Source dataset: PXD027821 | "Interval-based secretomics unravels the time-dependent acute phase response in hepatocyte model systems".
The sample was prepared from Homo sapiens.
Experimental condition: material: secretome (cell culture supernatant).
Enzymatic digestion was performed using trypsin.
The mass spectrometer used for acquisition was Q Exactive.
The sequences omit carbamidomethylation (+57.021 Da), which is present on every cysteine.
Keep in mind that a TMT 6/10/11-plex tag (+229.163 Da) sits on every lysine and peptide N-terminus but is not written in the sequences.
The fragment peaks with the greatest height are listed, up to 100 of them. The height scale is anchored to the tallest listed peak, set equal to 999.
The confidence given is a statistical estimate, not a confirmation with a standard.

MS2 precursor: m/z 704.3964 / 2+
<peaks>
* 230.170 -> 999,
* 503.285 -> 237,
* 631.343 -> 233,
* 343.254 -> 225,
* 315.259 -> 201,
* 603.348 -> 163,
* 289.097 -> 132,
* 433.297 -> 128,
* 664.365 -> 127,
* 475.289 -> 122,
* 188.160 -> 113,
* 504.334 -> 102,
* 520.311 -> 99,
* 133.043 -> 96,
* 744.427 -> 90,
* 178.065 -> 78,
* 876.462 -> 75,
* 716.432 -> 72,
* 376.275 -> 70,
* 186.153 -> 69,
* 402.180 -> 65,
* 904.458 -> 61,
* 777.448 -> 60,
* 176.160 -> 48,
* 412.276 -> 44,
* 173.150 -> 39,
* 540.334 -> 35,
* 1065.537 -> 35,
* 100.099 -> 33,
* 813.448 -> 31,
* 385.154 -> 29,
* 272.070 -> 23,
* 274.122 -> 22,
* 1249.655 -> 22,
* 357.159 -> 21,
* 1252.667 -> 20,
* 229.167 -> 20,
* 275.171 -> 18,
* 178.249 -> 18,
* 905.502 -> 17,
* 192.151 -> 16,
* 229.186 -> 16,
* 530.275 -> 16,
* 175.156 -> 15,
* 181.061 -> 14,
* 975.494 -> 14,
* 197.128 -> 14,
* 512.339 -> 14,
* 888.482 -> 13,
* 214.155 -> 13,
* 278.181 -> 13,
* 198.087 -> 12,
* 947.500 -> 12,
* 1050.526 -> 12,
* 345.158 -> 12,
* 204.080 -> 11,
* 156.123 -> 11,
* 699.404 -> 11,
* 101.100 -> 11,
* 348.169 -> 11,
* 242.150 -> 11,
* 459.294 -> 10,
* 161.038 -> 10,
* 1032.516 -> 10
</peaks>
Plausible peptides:
1. LCQLCAGK	0.99
Calculated monoisotopic mass: 1406.7780 Da; Precursor error: +0.2 ppm; Share of listed intensity explained: 78%; Bond coverage: 7 of 7; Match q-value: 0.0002; Protein's organism: Bos taurus; Stretches of unproven order: none
Peak identities:
  133.043 imm. C(cam)
  214.155 int QL-28
  230.170 cleaved tag
  242.150 int QL
  274.122 int LC
  289.097 int CQ
  315.259 a1
  343.254 b1
  345.158 int LCA
  376.275 y1
  402.180 int CQL
  433.297 y2
  475.289 a2
  503.285 b2
  504.334 y3
  603.348 a3
  631.343 b3
  664.365 y4
  716.432 a4
  744.427 b4
  777.448 y5
  876.462 a5
  888.482 y6-17
  904.458 b5
  905.502 y6
  947.500 a6
  975.494 b6
  1032.516 b7
  1065.537 y7